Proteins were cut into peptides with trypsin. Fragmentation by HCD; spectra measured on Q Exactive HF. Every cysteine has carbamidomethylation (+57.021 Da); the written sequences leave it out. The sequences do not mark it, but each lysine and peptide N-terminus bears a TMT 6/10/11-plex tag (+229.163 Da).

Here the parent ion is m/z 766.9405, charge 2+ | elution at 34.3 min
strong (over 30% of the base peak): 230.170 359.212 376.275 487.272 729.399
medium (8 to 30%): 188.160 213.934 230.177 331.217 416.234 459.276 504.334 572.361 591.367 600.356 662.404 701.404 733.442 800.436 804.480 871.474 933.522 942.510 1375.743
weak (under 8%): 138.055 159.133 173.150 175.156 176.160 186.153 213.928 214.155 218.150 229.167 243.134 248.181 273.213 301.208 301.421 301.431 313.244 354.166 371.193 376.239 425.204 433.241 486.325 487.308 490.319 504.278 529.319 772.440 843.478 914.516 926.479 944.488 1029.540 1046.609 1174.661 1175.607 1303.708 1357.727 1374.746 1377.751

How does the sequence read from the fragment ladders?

The precursor at m/z 766.9405, charge 2+, has a neutral mass of 1531.866 Da.

y series, read from the C-terminus, beginning at water plus a proton (19.018):
y1 376.275: +357.257 = K(+229.16)
y2 504.334: +128.059 = Q
y3 591.367: +87.033 = S
y4 662.404: +71.037 = A
y5 733.442: +71.038 = A
y6 804.480: +71.038 = A
y7 933.522: +129.042 = E
y8 1046.609: +113.087 = L/I
y9 1174.661: +128.052 = Q
Spacing between the final y ion and MH+: 358.21 = E with the terminal +229.16

b ladder from the N-terminus, baseline proton = 1.007:
b1 359.212: +358.205 = E with the terminal +229.16
b2 487.272: +128.060 = Q
b3 600.356: +113.084 = L/I
b4 729.399: +129.043 = E
b5 800.436: +71.037 = A
b6 871.474: +71.038 = A
b7 942.510: +71.036 = A
b8 1029.540: +87.030 = S
The whole peptide (MH+ - H2O) lies 485.32 above the last b ion, matching a gap that fits K(+229.16) + Q (order open)

This spectrum was matched to EQLEAAASQK, which has a computed mass of 1531.861 Da. These steps cannot tell L from I.

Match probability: 0.99
Labelled peaks: 230.170 = whole tag, 243.134 = internal-LE, 331.217 = a1, 359.212 = b1, 371.193 = internal-QLE, 376.275 = y1, 459.276 = a2, 486.325 = y2-H2O, 487.272 = b2, 487.308 = y2-NH3, 504.334 = y2, 572.361 = a3, 591.367 = y3, 600.356 = b3, 662.404 = y4, 701.404 = a4, 729.399 = b4, 733.442 = y5, 772.440 = a5, 800.436 = b5, 804.480 = y6, 843.478 = a6, 871.474 = b6, 914.516 = a7, 933.522 = y7, 942.510 = b7, 1029.540 = b8, 1046.609 = y8, 1174.661 = y9